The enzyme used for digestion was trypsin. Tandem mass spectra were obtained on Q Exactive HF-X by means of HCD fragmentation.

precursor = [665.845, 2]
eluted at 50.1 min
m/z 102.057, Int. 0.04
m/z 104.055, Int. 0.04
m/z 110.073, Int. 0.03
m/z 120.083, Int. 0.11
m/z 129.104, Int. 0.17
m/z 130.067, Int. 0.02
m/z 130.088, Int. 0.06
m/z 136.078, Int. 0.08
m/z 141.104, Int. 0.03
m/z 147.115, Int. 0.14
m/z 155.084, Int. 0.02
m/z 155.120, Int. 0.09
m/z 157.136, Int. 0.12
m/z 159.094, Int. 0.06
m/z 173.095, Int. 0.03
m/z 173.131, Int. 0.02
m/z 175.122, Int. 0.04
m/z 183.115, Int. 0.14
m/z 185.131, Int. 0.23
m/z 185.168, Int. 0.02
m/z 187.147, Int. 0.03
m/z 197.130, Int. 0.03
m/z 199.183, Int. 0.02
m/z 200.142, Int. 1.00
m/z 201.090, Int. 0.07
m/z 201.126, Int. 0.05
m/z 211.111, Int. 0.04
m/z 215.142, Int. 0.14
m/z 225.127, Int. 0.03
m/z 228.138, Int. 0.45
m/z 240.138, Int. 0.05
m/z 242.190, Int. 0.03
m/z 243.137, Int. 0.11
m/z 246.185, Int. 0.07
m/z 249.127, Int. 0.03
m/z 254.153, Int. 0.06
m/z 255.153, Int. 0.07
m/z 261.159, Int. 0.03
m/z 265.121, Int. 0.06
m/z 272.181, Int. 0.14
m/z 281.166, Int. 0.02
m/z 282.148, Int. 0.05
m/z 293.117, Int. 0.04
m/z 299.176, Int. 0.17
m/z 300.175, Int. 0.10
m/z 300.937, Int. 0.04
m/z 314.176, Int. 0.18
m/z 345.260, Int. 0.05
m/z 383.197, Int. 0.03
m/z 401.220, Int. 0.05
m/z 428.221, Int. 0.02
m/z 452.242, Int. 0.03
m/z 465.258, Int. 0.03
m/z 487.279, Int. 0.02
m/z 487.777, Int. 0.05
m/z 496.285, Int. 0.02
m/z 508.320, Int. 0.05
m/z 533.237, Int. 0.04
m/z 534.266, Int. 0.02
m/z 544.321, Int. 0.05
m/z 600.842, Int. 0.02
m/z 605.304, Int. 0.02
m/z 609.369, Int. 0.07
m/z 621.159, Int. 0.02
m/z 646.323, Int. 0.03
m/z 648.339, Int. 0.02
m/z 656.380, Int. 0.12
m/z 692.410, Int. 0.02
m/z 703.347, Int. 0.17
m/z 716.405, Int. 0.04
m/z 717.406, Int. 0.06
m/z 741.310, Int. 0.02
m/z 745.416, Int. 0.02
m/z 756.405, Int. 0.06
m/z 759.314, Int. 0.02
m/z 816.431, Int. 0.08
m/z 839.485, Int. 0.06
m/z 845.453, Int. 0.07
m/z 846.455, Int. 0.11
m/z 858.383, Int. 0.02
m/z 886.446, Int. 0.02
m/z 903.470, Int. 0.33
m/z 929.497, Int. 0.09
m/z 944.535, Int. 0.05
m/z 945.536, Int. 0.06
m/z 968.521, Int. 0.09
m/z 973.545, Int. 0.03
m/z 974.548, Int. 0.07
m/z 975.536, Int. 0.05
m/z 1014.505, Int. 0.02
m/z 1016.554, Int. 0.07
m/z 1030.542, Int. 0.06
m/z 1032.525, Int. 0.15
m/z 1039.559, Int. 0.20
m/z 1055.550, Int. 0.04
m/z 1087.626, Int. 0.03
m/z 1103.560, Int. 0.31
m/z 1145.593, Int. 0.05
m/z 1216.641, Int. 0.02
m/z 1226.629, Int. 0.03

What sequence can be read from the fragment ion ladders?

The precursor m/z of 665.845 at charge 2+ translates to a neutral mass of 1329.675 Da.

Reading from the C-terminal end, the y series starts at water plus a proton (19.018):
y1 147.115: +128.097 = K
y2 246.185: +99.070 = V
y4 508.320: +262.135 = a gap that could be V + Y
y5 609.369: +101.049 = T
y6 756.405: +147.036 = M(+15.99)
y7 903.470: +147.065 = F
y8 1032.525: +129.055 = E
y9 1103.560: +71.035 = A
y10 1216.641: +113.081 = L/I
Going from the last y ion to the whole peptide (MH+): 114.04 = N

We read the b series from the N-terminus, starting from a proton (1.007):
b2 228.138: +227.131 = a gap that could be A + R, or L/I + N, or Q + V
b3 299.176: +71.038 = A
b4 428.221: +129.045 = E

These steps get as far as NLAEFM[+15.9949]T[262.135]VK, leaving the gaps open. L = Leu or Ile.

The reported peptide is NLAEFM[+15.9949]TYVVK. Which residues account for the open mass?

Gap 262.135 -> YV (262.132)
Total: 1329.664 Da calculated, 1329.675 Da from the precursor.

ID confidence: 90%
Assigned peaks: imm. E 102.057 | imm. M 104.055 | imm. F 120.083 | y1-H2O 129.104 | y1-NH3 130.088 | imm. Y 136.078 | y1 147.115 | internal-AE-CO 173.095 | a2 200.142 | internal-AE 201.090 | b2-NH3 211.111 | b2 228.138 | y2 246.185 | internal-TY 265.121 | b3-H2O 281.166 | b3-NH3 282.148 | b3 299.176 | b4 428.221 | y7 2+ 452.242 | y4 508.320 | y5 609.369 | y6-CH4SO 692.410 | y6 756.405 | y7-NH3 886.446 | y7 903.470 | y8-CH4SO 968.521 | y8-H2O 1014.505 | y8 1032.525 | y9-CH4SO 1039.559 | y9 1103.560 | y10 1216.641
Probable second peptide in the scan: LAELSLGLRQDD, charge 2, m/z 665.36; its peaks: b2 185.131 | b3 314.176 | y4 533.237 | y5 646.323 | y6 703.347 | y7 816.431 | y9 1016.554 | y10 1145.593